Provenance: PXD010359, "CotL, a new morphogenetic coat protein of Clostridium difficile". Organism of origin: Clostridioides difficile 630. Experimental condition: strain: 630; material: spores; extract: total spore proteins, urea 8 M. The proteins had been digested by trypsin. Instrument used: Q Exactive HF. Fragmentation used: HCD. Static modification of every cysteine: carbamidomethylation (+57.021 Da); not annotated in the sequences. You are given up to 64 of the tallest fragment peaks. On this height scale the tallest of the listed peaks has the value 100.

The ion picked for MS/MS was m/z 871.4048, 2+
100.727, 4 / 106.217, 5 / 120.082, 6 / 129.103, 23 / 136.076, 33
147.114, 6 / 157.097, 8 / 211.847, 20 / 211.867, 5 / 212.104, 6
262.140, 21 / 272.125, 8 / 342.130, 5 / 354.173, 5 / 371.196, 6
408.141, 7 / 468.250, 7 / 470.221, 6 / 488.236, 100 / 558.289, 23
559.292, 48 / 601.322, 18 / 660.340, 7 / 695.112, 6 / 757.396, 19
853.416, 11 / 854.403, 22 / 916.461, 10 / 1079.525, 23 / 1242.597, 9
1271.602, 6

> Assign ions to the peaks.
y_1 +K 147.114, y_2 +D 262.140, y_4 +PE 488.236, y_5 +L 601.322, y_8 +SEV 916.461, y_9 +Y 1079.525, y_10 +Y 1242.597, b_2 +VG 157.097, b_4 +VD 371.196, y_4-H2O 470.221, a_2 129.103, int(GVD) 272.125, int(PED) 342.130, int(DEY) 408.141, imm(Y) 136.076

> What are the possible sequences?
VGVDEYYSEVLPEDK (90%)

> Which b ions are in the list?
b2 and b4.